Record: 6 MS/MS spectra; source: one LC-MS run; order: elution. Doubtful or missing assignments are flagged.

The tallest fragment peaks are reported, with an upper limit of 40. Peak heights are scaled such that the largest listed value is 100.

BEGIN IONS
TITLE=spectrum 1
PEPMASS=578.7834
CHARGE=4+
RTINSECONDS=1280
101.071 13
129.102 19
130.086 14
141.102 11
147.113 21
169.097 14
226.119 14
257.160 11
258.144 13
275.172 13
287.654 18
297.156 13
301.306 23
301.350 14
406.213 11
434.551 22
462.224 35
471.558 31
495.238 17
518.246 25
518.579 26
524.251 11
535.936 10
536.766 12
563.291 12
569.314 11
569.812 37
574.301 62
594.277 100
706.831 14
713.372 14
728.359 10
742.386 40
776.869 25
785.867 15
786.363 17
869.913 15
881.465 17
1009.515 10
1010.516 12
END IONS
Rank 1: DMGRHEARPHPQASPAPAMQK (90%)
Explained intensity: 68%
Assignments: 147.113 y1 | 275.172 y2 | 406.213 y3 | 574.301 y5 | 287.654 y5 2+ | 742.386 y7 | 563.291 y11 2+ | 594.277 b10 2+ | 706.831 b12 2+ | 471.558 b12 3+ | 495.238 b13 3+ | 785.867 b14 2+ | 524.251 b14 3+ | 869.913 b16 2+ | 129.102 y1-H2O | 130.086 y1-NH3 | 257.160 y2-H2O | 258.144 y2-NH3 | 1010.516 y10-H2O | 776.869 b14-H2O 2+ | 141.102 internal PA-CO | 169.097 internal PA | 226.119 internal PQ | 297.156 internal PQA | 101.071 Imm-Q | 786.363 b14 2+ isotope

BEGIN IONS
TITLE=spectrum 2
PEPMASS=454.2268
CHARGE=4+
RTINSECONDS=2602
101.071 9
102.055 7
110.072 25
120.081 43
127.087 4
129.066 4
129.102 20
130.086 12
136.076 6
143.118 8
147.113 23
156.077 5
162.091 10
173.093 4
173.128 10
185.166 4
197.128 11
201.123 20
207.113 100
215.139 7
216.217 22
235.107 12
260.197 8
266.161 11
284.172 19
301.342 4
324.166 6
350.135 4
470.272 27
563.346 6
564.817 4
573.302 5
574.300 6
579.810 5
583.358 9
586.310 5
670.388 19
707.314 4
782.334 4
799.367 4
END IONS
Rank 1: SFDLGHSGGTGQSISVHK (90%)
Explained intensity: 71%
Assignments: 147.113 y1 | 284.172 y2 | 470.272 y4 | 583.358 y5 | 670.388 y6 | 235.107 b2 | 350.135 b3 | 129.102 y1-H2O | 130.086 y1-NH3 | 266.161 y2-H2O | 207.113 a2 | 173.128 internal SI-CO | 201.123 internal SI | 324.166 internal SVH | 101.071 Imm-Q | 110.072 Imm-H | 120.081 Imm-F

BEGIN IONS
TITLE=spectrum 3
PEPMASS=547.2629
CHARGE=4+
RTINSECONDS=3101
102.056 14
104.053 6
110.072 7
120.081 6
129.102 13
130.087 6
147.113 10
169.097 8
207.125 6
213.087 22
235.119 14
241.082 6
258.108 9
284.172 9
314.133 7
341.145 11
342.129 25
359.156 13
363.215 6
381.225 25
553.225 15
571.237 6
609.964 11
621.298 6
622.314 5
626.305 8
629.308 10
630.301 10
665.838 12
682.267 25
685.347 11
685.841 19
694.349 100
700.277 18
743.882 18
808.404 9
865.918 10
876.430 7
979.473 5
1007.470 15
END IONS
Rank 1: QETPDEVGSQRFSVNMPHK (99%)
Explained intensity: 88%
Assignments: 147.113 y1 | 284.172 y2 | 381.225 y3 | 626.305 y5 | 665.838 y11 2+ | 694.349 y12 2+ | 743.882 y13 2+ | 808.404 y14 2+ | 865.918 y15 2+ | 609.964 y16 3+ | 258.108 b2 | 359.156 b3 | 571.237 b5 | 700.277 b6 | 129.102 y1-H2O | 130.087 y1-NH3 | 363.215 y3-H2O | 685.347 y12-H2O 2+ | 685.841 y12-NH3 2+ | 241.082 b2-NH3 | 341.145 b3-H2O | 342.129 b3-NH3 | 553.225 b5-H2O | 682.267 b6-H2O | 207.125 internal PH-CO | 213.087 internal PD | 235.119 internal PH | 314.133 internal TPD | 102.056 Imm-E | 104.053 Imm-M | 110.072 Imm-H | 120.081 Imm-F

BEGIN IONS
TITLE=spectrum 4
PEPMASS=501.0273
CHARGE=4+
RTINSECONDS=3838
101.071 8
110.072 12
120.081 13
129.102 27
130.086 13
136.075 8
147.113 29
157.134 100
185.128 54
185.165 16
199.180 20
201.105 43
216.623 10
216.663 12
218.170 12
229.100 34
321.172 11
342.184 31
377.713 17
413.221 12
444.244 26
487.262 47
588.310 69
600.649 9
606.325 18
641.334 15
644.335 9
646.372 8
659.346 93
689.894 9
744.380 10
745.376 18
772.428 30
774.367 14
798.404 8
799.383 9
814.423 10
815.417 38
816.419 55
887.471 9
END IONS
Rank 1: ALARFAQEAEAARVELQK (60%)
Assignments: 147.113 y1 | 606.325 y16 3+ | 185.128 b2 | 887.471 b8 | 444.244 b8 2+ | 129.102 y1-H2O | 130.086 y1-NH3 | 157.134 a2 | 101.071 Imm-Q | 120.081 Imm-F

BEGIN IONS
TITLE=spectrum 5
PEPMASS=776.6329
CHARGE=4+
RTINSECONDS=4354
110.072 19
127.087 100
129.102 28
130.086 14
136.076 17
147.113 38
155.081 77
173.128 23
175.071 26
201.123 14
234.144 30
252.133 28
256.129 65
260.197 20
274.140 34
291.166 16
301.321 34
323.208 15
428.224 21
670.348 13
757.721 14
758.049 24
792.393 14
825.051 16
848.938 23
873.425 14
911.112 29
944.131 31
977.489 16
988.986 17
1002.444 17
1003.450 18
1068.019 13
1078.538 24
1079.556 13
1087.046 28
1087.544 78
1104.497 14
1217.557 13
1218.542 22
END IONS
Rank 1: SSVVDDMVHSNHVLYAPGERPDHCVVIK (90%)
Explained intensity: 36%
Assignments: 147.113 y1 | 260.197 y2 | 848.938 y15 2+ | 757.721 y20 3+ | 911.112 y24 3+ | 944.131 y25 3+ | 175.071 b2 | 274.140 b3 | 129.102 y1-H2O | 130.086 y1-NH3 | 256.129 b3-H2O | 110.072 Imm-H | 136.076 Imm-Y | 758.049 y20 3+ isotope

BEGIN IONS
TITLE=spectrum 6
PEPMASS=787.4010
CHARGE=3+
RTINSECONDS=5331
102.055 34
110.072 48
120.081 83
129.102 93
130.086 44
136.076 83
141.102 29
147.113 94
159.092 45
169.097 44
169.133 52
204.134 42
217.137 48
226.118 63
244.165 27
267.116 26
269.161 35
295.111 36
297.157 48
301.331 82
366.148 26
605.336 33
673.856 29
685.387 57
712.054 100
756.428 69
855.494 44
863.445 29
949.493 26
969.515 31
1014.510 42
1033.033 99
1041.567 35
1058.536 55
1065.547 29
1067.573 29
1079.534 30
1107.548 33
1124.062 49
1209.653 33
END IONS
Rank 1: IMDQQRLEPEFFRVGFYGK (90%)
Explained intensity: 38%
Assignments: 147.113 y1 | 204.134 y2 | 673.856 y11 2+ | 1058.536 y17 2+ | 1124.062 y18 2+ | 1014.510 b8 | 1107.548 b18 2+ | 129.102 y1-H2O | 130.086 y1-NH3 | 217.137 a2 | 102.055 Imm-E | 120.081 Imm-F | 136.076 Imm-Y

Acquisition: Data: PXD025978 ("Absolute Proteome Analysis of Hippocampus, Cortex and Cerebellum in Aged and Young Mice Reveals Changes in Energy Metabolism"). The sample was sourced from Mus musculus. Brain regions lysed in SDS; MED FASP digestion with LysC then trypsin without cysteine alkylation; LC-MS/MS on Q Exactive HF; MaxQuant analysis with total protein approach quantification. The sample: strain: C57BL/10J; extract: SDS lysate, MED FASP LysC and trypsin digest. The protein sample was treated with trypsin for digestion. Acquired on Q Exactive HF with HCD.